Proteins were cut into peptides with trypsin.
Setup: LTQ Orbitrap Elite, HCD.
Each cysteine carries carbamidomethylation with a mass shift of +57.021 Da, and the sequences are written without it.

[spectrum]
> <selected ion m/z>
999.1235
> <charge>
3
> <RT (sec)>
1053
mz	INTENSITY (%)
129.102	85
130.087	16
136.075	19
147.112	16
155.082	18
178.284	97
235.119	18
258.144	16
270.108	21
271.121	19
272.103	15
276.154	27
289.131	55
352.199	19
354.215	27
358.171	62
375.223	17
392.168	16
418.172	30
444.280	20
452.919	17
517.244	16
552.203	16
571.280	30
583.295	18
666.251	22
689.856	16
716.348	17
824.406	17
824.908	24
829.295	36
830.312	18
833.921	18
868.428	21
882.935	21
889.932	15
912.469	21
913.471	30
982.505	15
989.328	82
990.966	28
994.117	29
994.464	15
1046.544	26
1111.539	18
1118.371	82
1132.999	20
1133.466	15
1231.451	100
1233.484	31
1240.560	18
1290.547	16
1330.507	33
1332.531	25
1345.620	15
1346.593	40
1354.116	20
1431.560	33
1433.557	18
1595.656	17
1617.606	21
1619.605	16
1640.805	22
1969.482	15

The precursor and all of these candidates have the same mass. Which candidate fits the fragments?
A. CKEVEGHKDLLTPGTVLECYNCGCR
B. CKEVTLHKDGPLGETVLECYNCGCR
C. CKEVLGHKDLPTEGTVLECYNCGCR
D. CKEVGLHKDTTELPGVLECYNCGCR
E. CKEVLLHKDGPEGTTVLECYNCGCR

The peptide is CKEVTLHKDGPLGETVLECYNCGCR (B). b and y ions that find a matching peak: 14 for A, 18 for B, 16 for C, 14 for D and 14 for E.

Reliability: 0.99
Peak identities: [(136.08, "imm. Y"), (155.08, "int GP"), (258.14, "int KE"), (270.11, "int DGP"), (271.12, "b2-H2O"), (272.10, "b2-NH3"), (289.13, "b2"), (392.17, "y3"), (418.17, "b3"), (517.24, "b4"), (552.20, "y4"), (666.25, "y5"), (689.86, "b12++"), (824.41, "b15-H2O++"), (824.91, "b15-NH3++"), (829.30, "y6"), (868.43, "b7"), (882.94, "b16++"), (989.33, "y7"), (1111.54, "b9"), (1118.37, "y8"), (1133.00, "y19++"), (1231.45, "y9"), (1330.51, "y10"), (1345.62, "y23-NH3++"), (1354.12, "y23++"), (1431.56, "y11"), (1617.61, "y13")]